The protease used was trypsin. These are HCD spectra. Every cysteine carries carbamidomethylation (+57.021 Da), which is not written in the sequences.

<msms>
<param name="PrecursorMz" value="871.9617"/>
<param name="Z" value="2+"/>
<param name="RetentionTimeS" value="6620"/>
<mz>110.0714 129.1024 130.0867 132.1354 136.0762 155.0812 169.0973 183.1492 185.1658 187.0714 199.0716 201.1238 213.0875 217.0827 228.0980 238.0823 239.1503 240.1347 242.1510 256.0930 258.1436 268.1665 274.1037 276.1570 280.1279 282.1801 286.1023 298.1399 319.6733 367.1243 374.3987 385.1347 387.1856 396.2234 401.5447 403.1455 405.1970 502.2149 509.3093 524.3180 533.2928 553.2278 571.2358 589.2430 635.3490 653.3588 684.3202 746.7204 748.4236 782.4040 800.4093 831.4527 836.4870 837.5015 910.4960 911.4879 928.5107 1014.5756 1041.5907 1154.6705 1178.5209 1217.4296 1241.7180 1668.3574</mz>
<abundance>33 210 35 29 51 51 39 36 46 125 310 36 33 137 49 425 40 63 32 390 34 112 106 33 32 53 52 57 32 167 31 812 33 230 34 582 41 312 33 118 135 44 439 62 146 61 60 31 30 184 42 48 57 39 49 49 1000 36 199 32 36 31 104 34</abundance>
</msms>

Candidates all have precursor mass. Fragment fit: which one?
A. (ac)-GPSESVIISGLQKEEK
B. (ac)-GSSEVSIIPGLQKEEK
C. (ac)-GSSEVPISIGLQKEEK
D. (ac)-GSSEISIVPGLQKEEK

B, namely (ac)-GSSEVSIIPGLQKEEK. Count the b and y ions that match: 4 for A, 13 for B, 9 for C and 8 for D.

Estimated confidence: very strong, 99%
Fragment ions:
  129.1024 y1-H2O
  130.0867 y1-NH3
  155.0812 internal-PG
  187.0714 b2
  199.0716 internal-SE-H2O
  201.1238 internal-SI
  217.0827 internal-SE
  242.1510 internal-LQ
  256.0930 b3-H2O
  258.1436 y2-H2O
  268.1665 internal-IPG
  274.1037 b3
  276.1570 y2
  385.1347 b4-H2O
  387.1856 y3-H2O
  396.2234 internal-PGLQ
  403.1455 b4
  405.1970 y3
  502.2149 b5
  524.3180 internal-PGLQK
  533.2928 y4
  571.2358 b6-H2O
  589.2430 b6
  653.3588 internal-PGLQKE
  684.3202 b7-H2O
  831.4527 y7
  910.4960 y8-H2O
  911.4879 y8-NH3
  928.5107 y8
  1041.5907 y9
  1154.6705 y10
  1241.7180 y11